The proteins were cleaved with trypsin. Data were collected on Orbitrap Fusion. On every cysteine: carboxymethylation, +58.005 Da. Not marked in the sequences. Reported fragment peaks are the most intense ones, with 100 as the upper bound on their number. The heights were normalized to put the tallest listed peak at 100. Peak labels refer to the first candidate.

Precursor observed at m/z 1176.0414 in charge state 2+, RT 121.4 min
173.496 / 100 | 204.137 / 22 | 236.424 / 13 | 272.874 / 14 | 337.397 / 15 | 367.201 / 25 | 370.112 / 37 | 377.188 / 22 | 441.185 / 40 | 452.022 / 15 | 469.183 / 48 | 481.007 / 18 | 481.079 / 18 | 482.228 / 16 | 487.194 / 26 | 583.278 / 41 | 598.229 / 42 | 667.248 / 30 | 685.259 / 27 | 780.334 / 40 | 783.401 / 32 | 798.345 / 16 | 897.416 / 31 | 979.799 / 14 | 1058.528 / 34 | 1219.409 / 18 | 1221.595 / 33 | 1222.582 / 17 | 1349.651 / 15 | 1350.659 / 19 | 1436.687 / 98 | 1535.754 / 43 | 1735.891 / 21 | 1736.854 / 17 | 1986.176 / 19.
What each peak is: y2 at 204.14, y3 at 367.20, b3-H2O at 370.11, int(FQT) at 377.19, b4-H2O at 469.18, y4 at 482.23, b4 at 487.19, y5 at 583.28, b5-H2O at 598.23, b6-H2O at 685.26, y7 at 783.40, b7-H2O at 798.35, b8-H2O at 897.42, y9 at 1058.53, y10 at 1221.60, y11 at 1349.65, y11 13C at 1350.66, y12 at 1436.69, y13 at 1535.75
Candidate sequences:
- EPCVESLVSQYFQTVTDYGK 99%
Modified residues: only the fixed ones | Molecular formula: C104H155N23O37S | Precursor error: +0.3 ppm | Bond coverage: 11 of 19 | Precursor neutral mass: 2350.068 Da | Stretches of unproven order: E1-V4, E5-L7, F12-Q13, T14-V15, G19-K20